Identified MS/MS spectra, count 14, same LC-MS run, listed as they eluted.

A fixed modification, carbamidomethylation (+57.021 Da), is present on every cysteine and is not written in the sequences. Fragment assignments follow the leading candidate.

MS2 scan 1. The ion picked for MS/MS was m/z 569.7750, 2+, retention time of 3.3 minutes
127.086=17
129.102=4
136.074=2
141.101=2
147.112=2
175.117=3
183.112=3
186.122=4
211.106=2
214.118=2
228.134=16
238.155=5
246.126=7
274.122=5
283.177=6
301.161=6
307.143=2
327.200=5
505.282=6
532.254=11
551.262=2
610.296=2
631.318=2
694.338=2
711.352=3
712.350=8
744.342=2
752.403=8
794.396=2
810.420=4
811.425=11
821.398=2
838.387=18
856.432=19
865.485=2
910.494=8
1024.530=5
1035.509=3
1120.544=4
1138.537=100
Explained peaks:
175.117 y1 +R
610.296 y6
838.387 y8 +PM
301.161 b3 +SGR
744.342 b8
1138.537 precursor
136.074 imm(Y)
Rank 1: SGRPMASGYGR
Confidence in the match: 90%
Chemical formula: C46H75N17O15S
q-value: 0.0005

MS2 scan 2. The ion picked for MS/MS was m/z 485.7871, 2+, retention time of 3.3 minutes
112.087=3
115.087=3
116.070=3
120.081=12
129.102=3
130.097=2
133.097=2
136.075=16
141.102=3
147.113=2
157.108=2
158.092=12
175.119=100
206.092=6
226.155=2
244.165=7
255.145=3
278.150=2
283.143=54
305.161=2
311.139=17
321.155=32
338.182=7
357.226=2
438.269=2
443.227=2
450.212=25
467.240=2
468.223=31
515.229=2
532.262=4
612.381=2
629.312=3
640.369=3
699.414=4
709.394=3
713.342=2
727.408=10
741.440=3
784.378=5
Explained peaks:
147.113 y1 +K
244.165 y2 +P
357.226 b3 +TVR
727.408 b7
129.102 y1-H2O
226.155 y2-H2O
709.394 b7-H2O
699.414 a7
112.087 imm(R-NH3)
Rank 1: TVRPSVSPK
Confidence in the match: 90%
Chemical formula: C42H75N13O13
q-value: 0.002

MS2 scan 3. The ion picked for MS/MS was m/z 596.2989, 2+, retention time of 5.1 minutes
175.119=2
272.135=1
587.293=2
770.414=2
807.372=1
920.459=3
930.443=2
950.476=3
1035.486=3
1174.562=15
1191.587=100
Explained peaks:
175.119 y1 +R
807.372 y7
920.459 y8 +L
1035.486 y9 +D
272.135 b2 +RD
770.414 b7
930.443 b8 +C
587.293 precursor-H2O++
1191.587 precursor
Rank 1: RDLLNSACSR
Confidence in the match: 90%
Chemical formula: C46H82N18O17S
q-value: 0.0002

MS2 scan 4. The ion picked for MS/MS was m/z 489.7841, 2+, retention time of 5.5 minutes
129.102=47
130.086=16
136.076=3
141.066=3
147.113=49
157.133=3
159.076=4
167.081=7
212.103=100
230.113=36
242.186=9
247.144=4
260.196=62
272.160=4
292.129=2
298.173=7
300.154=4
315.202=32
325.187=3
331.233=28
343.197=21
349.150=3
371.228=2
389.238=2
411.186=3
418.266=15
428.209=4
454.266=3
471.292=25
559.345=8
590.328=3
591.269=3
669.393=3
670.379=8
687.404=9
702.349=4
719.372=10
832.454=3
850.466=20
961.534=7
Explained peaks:
147.113 y1 +K
260.196 y2 +I
389.238 y3 +E
559.345 y5 +GL
687.404 y6 +Q
850.466 y7 +Y
590.328 b5
719.372 b6 +E
832.454 b7 +I
129.102 y1-H2O
130.086 y1-NH3
242.186 y2-H2O
371.228 y3-H2O
669.393 y6-H2O
670.379 y6-NH3
702.349 b6-NH3
300.154 int. GLE
349.150 int. YQG
136.076 imm(Y)
Rank 1: KYQGLEIK
Confidence in the match: 99%
Chemical formula: C45H75N11O13
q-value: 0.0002

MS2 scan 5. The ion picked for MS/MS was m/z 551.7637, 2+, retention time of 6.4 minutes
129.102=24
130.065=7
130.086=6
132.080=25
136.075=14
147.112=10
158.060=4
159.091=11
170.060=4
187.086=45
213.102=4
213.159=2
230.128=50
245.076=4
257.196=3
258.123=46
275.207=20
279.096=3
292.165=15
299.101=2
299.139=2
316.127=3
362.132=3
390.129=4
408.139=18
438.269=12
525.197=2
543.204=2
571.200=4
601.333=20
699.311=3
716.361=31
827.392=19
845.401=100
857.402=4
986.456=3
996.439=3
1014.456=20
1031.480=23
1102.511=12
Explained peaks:
147.112 y1 +K
275.207 y2 +K
438.269 y3 +Y
601.333 y4 +Y
716.361 y5 +D
845.401 y6 +E
1031.480 y7 +W
258.123 b2 +AW
129.102 y1-H2O
130.086 y1-NH3
257.196 y2-H2O
827.392 y6-H2O
1014.456 y7-NH3
230.128 a2
1102.511 precursor
245.076 int. ED
279.096 int. DY
292.165 int. YK
316.127 int. WE
390.129 int. EDY-H2O
408.139 int. EDY
571.200 int. EDYY
136.075 imm(Y)
159.091 imm(W)
Rank 1: AWEDYYKK
Confidence in the match: 99%
Chemical formula: C53H71N11O15
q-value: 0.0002

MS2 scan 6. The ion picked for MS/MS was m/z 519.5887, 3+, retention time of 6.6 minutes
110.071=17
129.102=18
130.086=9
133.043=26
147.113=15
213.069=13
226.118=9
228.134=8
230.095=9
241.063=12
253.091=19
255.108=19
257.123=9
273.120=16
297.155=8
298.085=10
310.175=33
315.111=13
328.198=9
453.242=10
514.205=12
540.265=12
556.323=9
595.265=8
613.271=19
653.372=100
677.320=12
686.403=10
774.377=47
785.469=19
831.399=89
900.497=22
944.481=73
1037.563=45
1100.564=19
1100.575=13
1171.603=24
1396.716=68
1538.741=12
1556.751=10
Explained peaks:
147.113 y1 +K
310.175 y2 +Y
540.265 y4 +TE
677.320 y5 +H
774.377 y6 +P
831.399 y7 +G
944.481 y8 +L
1100.575 y10 +GV
1171.603 y11 +A
1396.716 y14 +PGA
315.111 b3 +CPG
514.205 b6 +AAG
613.271 b7 +V
129.102 y1-H2O
130.086 y1-NH3
595.265 b7-H2O
133.043 a1
230.095 a2
1556.751 precursor
226.118 int. PGA
228.134 int. AGV
257.123 int. GAAG
297.155 int. PGAA
453.242 int. PGAAGV
110.071 imm(H)
Rank 1: CPGAAGVLGPHTEYK
Confidence in the match: 99%
Chemical formula: C68H105N19O21S
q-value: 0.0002

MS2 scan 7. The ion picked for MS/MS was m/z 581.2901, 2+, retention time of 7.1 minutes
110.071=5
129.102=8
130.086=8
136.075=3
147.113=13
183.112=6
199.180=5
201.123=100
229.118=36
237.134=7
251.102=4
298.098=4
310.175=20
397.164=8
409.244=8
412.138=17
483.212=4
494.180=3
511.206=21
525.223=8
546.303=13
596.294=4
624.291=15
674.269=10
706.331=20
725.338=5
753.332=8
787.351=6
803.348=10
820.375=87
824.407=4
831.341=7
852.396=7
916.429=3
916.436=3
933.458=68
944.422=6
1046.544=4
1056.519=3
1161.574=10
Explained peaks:
147.113 y1 +K
310.175 y2 +Y
409.244 y3 +V
546.303 y4 +H
706.331 y5 +C
820.375 y6 +N
933.458 y7 +I
1046.544 y8 +L
229.118 b2 +DL
753.332 b6
852.396 b7 +V
129.102 y1-H2O
130.086 y1-NH3
803.348 y6-NH3
916.436 y7-NH3
201.123 a2
725.338 a6
824.407 a7
1161.574 precursor
237.134 int. HV
298.098 int. CH
397.164 int. CHV
412.138 int. NCH
511.206 int. NCHV
525.223 int. INCH
110.071 imm(H)
136.075 imm(Y)
Rank 1: DLINCHVYK
Confidence in the match: 99%
Chemical formula: C51H80N14O15S
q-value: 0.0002

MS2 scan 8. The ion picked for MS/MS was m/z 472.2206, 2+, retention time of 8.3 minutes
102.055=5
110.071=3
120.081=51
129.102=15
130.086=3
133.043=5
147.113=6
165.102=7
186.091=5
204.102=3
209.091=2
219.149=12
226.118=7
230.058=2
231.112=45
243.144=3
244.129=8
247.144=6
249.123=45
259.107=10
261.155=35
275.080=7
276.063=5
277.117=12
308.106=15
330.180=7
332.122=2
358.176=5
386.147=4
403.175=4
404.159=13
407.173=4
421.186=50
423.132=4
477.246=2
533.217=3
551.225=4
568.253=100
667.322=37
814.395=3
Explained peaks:
147.113 y1 +K
261.155 y2 +N
421.186 y3 +C
568.253 y4 +F
667.322 y5 +V
814.395 y6 +F
277.117 b2 +EF
129.102 y1-H2O
130.086 y1-NH3
243.144 y2-H2O
244.129 y2-NH3
403.175 y3-H2O
404.159 y3-NH3
551.225 y4-NH3
259.107 b2-H2O
358.176 b3-H2O
102.055 a1
249.123 a2
219.149 int. FV-CO
247.144 int. FV
275.080 int. CN
308.106 int. FC
407.173 int. VFC
120.081 imm(F)
133.043 imm(C(cam))
Rank 1: EFVFCNK
Confidence in the match: 99%
Chemical formula: C43H62N10O12S
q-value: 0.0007

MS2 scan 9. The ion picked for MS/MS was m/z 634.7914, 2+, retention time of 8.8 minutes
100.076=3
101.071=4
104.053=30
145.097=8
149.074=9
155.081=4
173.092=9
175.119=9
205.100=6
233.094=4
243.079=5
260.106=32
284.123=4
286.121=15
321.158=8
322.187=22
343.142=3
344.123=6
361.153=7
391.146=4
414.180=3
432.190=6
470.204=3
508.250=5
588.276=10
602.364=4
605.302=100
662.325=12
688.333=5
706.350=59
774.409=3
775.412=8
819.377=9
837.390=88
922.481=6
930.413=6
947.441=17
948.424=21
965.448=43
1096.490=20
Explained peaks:
175.119 y1 +R
322.187 y2 +F
508.250 y4 +GE
605.302 y5 +P
706.350 y6 +T
837.390 y7 +M
965.448 y8 +Q
1096.490 y9 +M
173.092 b2 +AT
432.190 b4 +MQ
588.276 y5-NH3
688.333 y6-H2O
819.377 y7-H2O
947.441 y8-H2O
948.424 y8-NH3
155.081 b2-H2O
286.121 b3-H2O
414.180 b4-H2O
145.097 a2
205.100 int. TM-CO
233.094 int. TM
260.106 int. MQ
284.123 int. PGE
343.142 int. TMQ-H2O
361.153 int. TMQ
391.146 int. MQM
101.071 imm(Q)
104.053 imm(M)
Rank 1: ATMQMTPGEFR
Confidence in the match: 99%
Chemical formula: C53H85N15O17S2
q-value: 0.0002

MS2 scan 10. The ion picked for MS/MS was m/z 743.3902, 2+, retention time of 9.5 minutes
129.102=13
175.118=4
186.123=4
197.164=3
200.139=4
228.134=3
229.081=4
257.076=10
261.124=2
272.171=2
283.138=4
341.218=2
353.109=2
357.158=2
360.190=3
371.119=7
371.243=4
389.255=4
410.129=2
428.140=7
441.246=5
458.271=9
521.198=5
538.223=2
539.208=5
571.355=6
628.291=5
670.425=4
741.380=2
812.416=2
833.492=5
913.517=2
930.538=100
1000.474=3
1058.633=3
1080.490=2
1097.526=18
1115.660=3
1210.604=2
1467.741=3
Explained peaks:
628.291 y6
741.380 y7 +I
812.416 y8 +A
1000.474 y10 +GM
1097.526 y11 +P
1210.604 y12 +L
389.255 b3 +KFL
129.102 y1-H2O
1080.490 y11-NH3
371.243 b3-H2O
Rank 1: KFLPGMAIGYSSSK
Confidence in the match: 90%
Chemical formula: C68H108N16O19S
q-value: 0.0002

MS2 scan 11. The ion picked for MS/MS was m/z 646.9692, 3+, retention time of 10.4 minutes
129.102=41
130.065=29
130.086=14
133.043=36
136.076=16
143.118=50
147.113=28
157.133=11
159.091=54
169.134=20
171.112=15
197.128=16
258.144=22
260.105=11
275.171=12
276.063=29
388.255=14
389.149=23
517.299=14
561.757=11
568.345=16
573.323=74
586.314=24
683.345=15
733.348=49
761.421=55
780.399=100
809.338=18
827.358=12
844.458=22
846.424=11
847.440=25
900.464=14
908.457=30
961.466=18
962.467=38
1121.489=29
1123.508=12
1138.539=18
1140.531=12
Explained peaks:
147.113 y1 +K
275.171 y2 +Q
388.255 y3 +L
517.299 y4 +E
761.421 y6 +LM
908.457 y7 +M[Oxidation]
129.102 y1-H2O
130.086 y1-NH3
258.144 y2-NH3
844.458 y7-CH4SO
827.358 b7-H2O
159.091 imm(W)
Rank 1: ENDKQETWM[Oxidation]LMELQK
Confidence in the match: 90%
Chemical formula: C82H131N21O29S2
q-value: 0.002

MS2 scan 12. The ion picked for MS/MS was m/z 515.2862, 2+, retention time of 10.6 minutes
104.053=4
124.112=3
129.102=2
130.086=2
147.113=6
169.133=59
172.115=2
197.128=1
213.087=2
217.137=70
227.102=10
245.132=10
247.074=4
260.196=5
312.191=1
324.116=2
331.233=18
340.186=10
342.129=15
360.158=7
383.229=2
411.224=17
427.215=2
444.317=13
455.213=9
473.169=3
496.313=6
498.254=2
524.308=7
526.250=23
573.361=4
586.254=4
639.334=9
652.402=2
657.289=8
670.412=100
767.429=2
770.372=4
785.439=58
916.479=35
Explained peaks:
147.113 y1 +K
260.196 y2 +L
331.233 y3 +A
444.317 y4 +I
573.361 y5 +E
670.412 y6 +P
785.439 y7 +D
916.479 y8 +M
245.132 b2 +IM
360.158 b3 +D
586.254 b5 +PE
770.372 b7 +IA
129.102 y1-H2O
130.086 y1-NH3
652.402 y6-H2O
767.429 y7-H2O
217.137 a2
213.087 int. DP
227.102 int. PE
247.074 int. MD
324.116 int. DPE-H2O
340.186 int. PEI
342.129 int. DPE
411.224 int. PEIA
455.213 int. DPEI
473.169 int. MDPE
524.308 int. PEIAL
104.053 imm(M)
Rank 1: IMDPEIALK
Confidence in the match: 99%
Chemical formula: C46H80N10O14S
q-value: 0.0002

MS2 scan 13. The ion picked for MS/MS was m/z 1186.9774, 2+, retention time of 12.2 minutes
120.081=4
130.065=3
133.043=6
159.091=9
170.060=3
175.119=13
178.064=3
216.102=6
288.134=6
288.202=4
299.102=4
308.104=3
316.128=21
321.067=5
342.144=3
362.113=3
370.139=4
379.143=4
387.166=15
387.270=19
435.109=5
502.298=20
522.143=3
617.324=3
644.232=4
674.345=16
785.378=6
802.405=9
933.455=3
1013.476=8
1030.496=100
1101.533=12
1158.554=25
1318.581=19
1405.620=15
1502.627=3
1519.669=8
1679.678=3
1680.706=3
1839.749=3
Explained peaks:
175.119 y1 +R
288.202 y2 +L
387.270 y3 +V
502.298 y4 +D
617.324 y5 +D
674.345 y6 +G
802.405 y7 +Q
1030.496 y9 +PM
1101.533 y10 +A
1158.554 y11 +G
1318.581 y12 +C
1405.620 y13 +S
1519.669 y14 +N
1679.678 y15 +C
316.128 b2 +WE
387.166 b3 +A
785.378 y7-NH3
1013.476 y9-NH3
1502.627 y14-NH3
288.134 a2
308.104 int. FC
321.067 int. CC
362.113 int. CNS
379.143 int. AFC
435.109 int. CCN
522.143 int. CCNS
644.232 int. PMQGDD
120.081 imm(F)
133.043 imm(C(cam))
159.091 imm(W)
Rank 1: WEAFCCNSCGAPMQGDDVLR
Confidence in the match: 99%
Chemical formula: C97H145N29O33S4
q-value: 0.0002

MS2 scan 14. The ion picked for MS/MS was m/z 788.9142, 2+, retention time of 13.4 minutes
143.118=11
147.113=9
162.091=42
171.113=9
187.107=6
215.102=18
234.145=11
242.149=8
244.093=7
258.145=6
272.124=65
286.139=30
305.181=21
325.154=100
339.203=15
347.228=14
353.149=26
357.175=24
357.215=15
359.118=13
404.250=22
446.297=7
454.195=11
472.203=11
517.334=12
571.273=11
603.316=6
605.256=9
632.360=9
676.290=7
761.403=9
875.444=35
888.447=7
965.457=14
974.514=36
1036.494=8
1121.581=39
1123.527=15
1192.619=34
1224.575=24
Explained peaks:
147.113 y1 +K
234.145 y2 +S
305.181 y3 +A
404.250 y4 +V
517.334 y5 +I
632.360 y6 +D
761.403 y7 +E
875.444 y8 +N
974.514 y9 +V
1121.581 y10 +F
1192.619 y11 +A
215.102 b2 +VD
272.124 b3 +G
603.316 b6 +LAF
187.107 a2
143.118 int. GL-CO
171.113 int. GL
242.149 int. GLA
244.093 int. NE
258.145 int. VAS
286.139 int. DGL
357.175 int. DGLA
359.118 int. NED
472.203 int. NEDI
Rank 1: VDGLAFVNEDIVASK
Confidence in the match: 99%
Chemical formula: C70H113N17O24
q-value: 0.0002

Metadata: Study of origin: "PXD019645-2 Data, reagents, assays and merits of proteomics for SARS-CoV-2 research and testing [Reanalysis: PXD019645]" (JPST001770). The digesting enzyme was trypsin. Spectrometer: Orbitrap Fusion Lumos.